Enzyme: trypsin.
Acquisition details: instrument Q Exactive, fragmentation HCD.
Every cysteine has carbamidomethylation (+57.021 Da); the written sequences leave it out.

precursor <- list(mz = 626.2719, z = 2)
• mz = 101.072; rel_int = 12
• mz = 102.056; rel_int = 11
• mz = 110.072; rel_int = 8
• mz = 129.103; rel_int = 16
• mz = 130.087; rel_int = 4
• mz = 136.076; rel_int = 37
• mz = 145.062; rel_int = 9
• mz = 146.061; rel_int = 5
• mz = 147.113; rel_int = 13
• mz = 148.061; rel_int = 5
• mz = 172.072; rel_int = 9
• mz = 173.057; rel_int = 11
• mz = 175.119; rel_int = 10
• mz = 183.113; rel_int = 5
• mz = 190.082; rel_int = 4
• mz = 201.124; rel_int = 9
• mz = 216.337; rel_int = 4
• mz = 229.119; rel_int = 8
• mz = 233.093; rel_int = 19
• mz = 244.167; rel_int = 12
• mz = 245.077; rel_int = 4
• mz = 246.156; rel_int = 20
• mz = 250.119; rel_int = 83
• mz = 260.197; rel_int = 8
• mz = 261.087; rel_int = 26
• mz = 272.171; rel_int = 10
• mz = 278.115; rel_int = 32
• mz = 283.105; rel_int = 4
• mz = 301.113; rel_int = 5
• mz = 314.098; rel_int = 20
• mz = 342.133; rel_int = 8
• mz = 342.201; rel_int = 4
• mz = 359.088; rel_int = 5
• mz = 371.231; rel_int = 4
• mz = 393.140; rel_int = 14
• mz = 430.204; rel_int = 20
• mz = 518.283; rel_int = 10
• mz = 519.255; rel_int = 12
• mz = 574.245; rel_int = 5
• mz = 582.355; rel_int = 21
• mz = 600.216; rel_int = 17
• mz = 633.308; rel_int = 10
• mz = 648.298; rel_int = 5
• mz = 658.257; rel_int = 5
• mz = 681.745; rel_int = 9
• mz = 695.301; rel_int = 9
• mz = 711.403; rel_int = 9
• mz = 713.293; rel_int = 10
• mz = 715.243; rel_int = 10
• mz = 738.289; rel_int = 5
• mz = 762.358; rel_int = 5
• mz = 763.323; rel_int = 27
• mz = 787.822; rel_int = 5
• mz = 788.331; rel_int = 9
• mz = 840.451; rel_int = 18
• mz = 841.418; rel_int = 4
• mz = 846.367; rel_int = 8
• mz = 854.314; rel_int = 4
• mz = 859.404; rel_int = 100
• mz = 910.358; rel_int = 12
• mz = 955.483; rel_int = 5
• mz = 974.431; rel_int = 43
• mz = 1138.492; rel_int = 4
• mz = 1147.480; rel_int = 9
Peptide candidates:
1. NYDPEDEELK (prob. 99%)
Molecular formula: C53H78N12O23
Precursor mass error: -0.8 ppm
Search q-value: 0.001
Neutral mass: 1250.529 Da
Fragment matches: 102.06: Imm-E, 129.10: y1-H2O+, 130.09: y1-NH3+, 136.08: Imm-Y, 147.11: y1+, 245.08: ED internal, 250.12: a2+, 260.20: y2+, 261.09: b2-NH3+, 278.12: b2+, 371.23: y3-H2O+, 393.14: b3+, 430.20: y7++, 518.28: y4+, 600.22: PEDEE internal, 633.31: y5+, 762.36: y6+, 859.40: y7+, 974.43: y8+